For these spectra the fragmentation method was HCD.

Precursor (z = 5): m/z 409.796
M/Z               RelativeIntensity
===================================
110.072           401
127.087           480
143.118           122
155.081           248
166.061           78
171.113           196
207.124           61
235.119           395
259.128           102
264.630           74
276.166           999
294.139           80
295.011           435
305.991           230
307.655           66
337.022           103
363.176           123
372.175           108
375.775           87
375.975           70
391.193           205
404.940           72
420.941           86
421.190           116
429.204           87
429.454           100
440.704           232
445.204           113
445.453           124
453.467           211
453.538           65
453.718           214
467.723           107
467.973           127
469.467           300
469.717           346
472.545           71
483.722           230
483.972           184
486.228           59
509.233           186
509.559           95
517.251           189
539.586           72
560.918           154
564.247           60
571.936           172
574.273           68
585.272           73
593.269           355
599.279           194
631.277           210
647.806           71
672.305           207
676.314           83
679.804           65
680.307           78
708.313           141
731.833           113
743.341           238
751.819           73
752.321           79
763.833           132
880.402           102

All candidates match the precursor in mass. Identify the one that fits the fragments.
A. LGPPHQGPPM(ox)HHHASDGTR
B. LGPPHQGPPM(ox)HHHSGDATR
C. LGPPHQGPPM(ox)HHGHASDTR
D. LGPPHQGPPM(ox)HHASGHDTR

The answer is LGPPHQGPPM(ox)HHASGHDTR, option D.

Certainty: 0.99
Peak annotations: 276.166 y(2), 391.193 y(3), 264.630 y(4)(2+), 585.272 y(5), 672.305 y(6), 743.341 y(7), 372.175 y(7)(2+), 880.402 y(8), 440.704 y(8)(2+), 294.139 y(8)(3+), 509.233 y(9)(2+), 631.277 y(11)(2+), 421.190 y(11)(3+), 679.804 y(12)(2+), 453.538 y(12)(3+), 708.313 y(13)(2+), 472.545 y(13)(3+), 560.918 y(15)(3+), 593.269 y(16)(3+), 375.775 y(17)(5+), 171.113 b(2), 599.279 y(11)-CH4SO(2+), 647.806 y(12)-CH4SO(2+), 676.314 y(13)-CH4SO(2+), 763.833 y(14)-NH3(2+), 574.273 b(11)-H2O(2+), 143.118 a(2), 127.087 int. GP-CO, 155.081 int. GP, 207.124 int. PH-CO, 235.119 int. PH, 363.176 int. PHQ, 517.251 int. PPHQG, 110.072 immonium H, 375.975 y(17)(5+)+i, 680.307 y(12)(2+)+i